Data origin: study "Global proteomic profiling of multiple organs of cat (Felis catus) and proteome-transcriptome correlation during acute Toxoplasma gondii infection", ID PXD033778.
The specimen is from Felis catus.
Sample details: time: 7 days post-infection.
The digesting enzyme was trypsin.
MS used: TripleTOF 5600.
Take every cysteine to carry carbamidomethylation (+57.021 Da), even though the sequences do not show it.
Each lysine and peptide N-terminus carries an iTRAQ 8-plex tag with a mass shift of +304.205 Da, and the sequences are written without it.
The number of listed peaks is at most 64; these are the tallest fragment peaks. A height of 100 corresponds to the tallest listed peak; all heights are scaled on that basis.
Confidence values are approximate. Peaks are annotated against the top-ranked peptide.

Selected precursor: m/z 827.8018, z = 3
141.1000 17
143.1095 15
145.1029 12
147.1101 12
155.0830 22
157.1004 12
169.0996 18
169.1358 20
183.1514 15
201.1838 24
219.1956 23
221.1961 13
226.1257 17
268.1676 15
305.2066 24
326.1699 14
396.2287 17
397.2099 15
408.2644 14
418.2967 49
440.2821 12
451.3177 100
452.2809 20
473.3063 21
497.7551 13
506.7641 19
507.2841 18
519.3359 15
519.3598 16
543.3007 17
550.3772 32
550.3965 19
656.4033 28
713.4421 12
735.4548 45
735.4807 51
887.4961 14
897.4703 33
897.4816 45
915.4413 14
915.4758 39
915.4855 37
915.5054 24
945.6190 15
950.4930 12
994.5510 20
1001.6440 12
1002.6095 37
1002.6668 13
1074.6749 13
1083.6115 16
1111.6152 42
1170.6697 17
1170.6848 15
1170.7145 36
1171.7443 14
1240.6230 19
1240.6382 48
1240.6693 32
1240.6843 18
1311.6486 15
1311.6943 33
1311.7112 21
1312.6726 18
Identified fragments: y1 (451.3177), y2 (550.3772), y4 (735.4548), y6 (945.6190), y6++ (473.3063), y7 (1002.6095), y9 (1170.7145), b1 (418.2967), b2 (519.3359), b3 (656.4033), b6 (915.4855), b7++ (506.7641), b8 (1111.6152), b9 (1240.6382), b10 (1311.6943), b6-H2O (897.4703), a8 (1083.6115), internal GPL (268.1676), internal PVE (326.1699), internal PVEA (397.2099)
Candidate: LTHGDSPVEAPAGPLGQVK (prob. 99%)
PTMs: only the fixed ones
Matched intensity: 44%
Backbone bonds with an ion: 13 of 18
Protein match: Extended synaptotagmin 1 (ESYT1, A0ABI7ZPZ3)
Location: 958-976
Protein's organism: Felis catus
Observed mass: 2480.384 Da
Order taken from the database: G4-S6, P11-A12, P14-L15, G16-Q17